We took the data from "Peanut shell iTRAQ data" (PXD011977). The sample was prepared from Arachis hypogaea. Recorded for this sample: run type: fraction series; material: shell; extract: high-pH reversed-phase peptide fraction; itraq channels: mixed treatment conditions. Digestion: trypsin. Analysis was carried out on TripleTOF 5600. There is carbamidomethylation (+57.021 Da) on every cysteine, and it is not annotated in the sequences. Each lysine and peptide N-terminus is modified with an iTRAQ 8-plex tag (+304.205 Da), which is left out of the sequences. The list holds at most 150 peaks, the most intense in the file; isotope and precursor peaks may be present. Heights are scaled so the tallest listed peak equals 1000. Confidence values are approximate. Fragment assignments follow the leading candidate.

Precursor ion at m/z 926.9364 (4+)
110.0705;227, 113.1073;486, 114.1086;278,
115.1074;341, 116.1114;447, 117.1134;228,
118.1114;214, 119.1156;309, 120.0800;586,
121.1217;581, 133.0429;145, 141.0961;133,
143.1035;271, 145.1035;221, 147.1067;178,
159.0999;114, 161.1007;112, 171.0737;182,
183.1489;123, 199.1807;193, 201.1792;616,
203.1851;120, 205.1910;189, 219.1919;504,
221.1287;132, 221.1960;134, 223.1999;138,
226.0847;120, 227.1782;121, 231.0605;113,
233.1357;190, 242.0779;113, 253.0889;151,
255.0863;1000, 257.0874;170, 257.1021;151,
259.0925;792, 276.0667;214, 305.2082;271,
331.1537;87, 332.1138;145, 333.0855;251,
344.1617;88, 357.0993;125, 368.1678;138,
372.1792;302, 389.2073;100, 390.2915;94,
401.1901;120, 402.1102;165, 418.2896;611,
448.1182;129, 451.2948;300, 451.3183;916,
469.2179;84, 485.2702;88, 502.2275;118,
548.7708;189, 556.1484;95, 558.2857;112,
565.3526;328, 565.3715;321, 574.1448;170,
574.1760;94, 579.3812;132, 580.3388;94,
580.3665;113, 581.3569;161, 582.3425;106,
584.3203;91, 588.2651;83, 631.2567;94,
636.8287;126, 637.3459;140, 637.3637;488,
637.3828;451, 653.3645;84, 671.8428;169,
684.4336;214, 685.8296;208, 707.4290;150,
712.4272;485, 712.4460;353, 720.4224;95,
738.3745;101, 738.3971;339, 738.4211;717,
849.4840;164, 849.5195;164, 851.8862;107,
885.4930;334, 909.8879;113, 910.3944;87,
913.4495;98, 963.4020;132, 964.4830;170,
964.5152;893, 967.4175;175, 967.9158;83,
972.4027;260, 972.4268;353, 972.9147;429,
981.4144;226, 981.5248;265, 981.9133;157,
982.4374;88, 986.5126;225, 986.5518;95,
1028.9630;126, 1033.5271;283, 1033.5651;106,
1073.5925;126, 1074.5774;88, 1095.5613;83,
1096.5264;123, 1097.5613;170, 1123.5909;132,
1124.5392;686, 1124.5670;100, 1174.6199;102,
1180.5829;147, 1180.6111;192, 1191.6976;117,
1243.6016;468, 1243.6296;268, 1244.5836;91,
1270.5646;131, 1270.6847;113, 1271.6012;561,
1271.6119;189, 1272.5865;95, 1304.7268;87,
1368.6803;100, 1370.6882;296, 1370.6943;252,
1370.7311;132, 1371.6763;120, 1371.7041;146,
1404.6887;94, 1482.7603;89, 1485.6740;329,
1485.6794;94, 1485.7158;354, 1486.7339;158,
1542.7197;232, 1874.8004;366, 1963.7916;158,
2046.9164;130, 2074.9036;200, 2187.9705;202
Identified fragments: 451.3183: y1, 580.3665: y2, 637.3828: y3, 738.4211: y4, 885.4930: y5, 986.5518: y6, 1073.5925: y7, 1174.6199: y8, 1404.6887: y10, 418.2896: b1, 565.3715: b2, 712.4272: b3, 849.4840: b4, 964.5152: b5, 1124.5392: b6, 1271.6119: b7, 1370.6882: b8, 685.8296: b8^2, 1485.7158: b9, 1542.7197: b10, 851.8862: b11^2, 1874.8004: b13, 981.4144: b14^2, 2074.9036: b15, 2187.9705: b16, 720.4224: y4-H2O, 636.8287: y9-NH3^2, 972.4268: b14-H2O^2, 972.9147: b14-NH3^2, 1028.9630: b15-H2O^2, 684.4336: a3, 2046.9164: a15, 333.0855: N(deam)GC internal, 110.0705: imm H, 133.0429: imm C(cam), 305.2082: whole tag, 113.1073: tag reporter, 114.1086: tag reporter, 115.1074: tag reporter, 116.1114: tag reporter, 117.1134: tag reporter, 118.1114: tag reporter, 119.1156: tag reporter, 121.1217: tag reporter, 981.9133: b14^2 M+1
ID: LFFHDCFVN(deam)GCDGSILLDDTSTFTGEK
Conf.: 95%
Modified residues: deamidation on N9; Chemical formula: C150[13C]14H246N38[15N]2O53S2; Calculated monoisotopic mass: 3703.7636 Da; Error: -12.7 ppm; Intensity explained: 42%; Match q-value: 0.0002; Neutral mass: 3703.716 Da; Stretches of unproven order: D12-G13